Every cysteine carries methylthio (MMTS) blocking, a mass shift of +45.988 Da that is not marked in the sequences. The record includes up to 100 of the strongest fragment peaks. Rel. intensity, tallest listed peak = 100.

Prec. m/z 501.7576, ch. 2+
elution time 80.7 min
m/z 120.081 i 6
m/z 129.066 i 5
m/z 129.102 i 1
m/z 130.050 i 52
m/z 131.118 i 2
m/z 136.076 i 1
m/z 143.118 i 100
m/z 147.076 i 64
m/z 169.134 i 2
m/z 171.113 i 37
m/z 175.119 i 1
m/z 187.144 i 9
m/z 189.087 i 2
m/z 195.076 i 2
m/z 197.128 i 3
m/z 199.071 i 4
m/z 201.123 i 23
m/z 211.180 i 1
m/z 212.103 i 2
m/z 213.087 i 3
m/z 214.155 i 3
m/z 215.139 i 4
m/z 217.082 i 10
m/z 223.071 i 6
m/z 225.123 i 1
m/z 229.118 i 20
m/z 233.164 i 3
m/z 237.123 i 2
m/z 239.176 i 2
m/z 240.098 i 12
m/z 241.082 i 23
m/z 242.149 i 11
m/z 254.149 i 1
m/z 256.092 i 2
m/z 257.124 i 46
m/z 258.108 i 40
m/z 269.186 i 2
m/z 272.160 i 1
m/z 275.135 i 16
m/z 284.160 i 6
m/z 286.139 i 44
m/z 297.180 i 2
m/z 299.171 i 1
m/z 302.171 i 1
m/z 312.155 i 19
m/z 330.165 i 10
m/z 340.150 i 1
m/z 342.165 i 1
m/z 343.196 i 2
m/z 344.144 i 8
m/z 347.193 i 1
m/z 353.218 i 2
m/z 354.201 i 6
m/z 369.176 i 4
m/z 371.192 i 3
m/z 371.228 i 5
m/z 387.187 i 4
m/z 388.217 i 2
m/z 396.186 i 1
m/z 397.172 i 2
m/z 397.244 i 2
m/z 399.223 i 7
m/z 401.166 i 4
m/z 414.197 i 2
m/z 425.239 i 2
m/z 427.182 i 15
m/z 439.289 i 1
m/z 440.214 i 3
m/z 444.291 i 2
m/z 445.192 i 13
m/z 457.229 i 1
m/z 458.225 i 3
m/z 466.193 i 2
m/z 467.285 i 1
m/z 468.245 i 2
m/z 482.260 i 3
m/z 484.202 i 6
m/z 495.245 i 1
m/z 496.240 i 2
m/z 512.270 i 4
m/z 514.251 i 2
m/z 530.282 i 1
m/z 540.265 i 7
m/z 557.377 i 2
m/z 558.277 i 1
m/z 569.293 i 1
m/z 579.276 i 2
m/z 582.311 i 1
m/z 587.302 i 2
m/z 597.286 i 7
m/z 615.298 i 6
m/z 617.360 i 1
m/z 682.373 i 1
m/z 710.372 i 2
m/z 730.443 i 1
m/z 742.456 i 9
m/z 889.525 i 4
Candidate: GLDIDTIQQ, probability 0.50; alternatively GIDIDTIQQ, probability 0.50
What each peak is for the leading candidate: 129.07 y1-H2O, 130.05 y1-NH3, 143.12 a2, 147.08 y1, 171.11 b2, 187.14 int TI-CO, 189.09 int DT-CO, 197.13 int TI-H2O, 199.07 int DT-H2O, 201.12 int LD-CO, 214.16 int IQ-CO, 215.14 int TI, 217.08 int DT, 229.12 int LD, 242.15 int IQ, 257.12 y2-H2O, 258.11 y2-NH3, 275.14 y2, 286.14 b3, 312.16 int IDT-H2O, 330.17 int IDT, 343.20 int TIQ, 344.14 int DID, 371.19 y3-NH3, 371.23 a4, 388.22 y3, 399.22 b4, 445.19 int DIDT, 457.23 int LDID, 458.23 int DTIQ, 496.24 b5-H2O, 514.25 b5, 587.30 a6, 597.29 b6-H2O, 615.30 b6, 710.37 b7-H2O

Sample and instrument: The analysed material came from Marchantia polymorpha. The peptides result from digestion with trypsin. Instrument: Orbitrap Exploris 480 (fragmentation by HCD).